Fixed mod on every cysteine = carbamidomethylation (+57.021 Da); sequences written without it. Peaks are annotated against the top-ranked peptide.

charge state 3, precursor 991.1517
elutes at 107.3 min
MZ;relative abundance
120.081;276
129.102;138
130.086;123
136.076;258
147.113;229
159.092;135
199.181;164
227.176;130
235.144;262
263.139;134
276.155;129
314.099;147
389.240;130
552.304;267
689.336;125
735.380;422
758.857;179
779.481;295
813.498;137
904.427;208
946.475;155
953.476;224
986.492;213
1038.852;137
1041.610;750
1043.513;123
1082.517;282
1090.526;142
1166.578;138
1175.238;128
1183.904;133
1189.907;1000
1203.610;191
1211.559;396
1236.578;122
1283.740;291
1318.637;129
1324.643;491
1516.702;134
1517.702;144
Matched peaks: 147.113: y1 +K, 276.155: y2 +E, 389.240: y3 +L, 552.304: y4 +Y, 953.476: y7 +CLQ, 1082.517: y8 +E, 1211.559: y9 +E, 1324.643: y10 +L, 227.176: b2 +IL, 735.380: b7, 946.475: b9 +PN, 1090.526: b11 +SG, 1203.610: b12 +L, 1318.637: b13 +D, 129.102: y1-H2O, 130.086: y1-NH3, 1516.702: b15-H2O, 1517.702: b15-NH3, 758.857: b15-H2O²⁺, 199.181: a2, 136.076: imm Y
Proposed sequence: ILANHADPNSGLDESILEECLQYLEK (prob. 99%)
Formula: C128H203N33O46S
Theoretical neutral mass: 2970.4281 Da
Matched intensity: 48%
Cleavages seen: 14 of 25
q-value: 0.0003
Precursor neutral mass: 2970.433 Da
Residues whose order the peaks leave open: A3-D7, P8-N9, S10-G11, E14-I16, C20-Q22

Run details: The peptides come from proteins digested with trypsin. How were the spectra acquired? On Orbitrap Exploris 480, using HCD.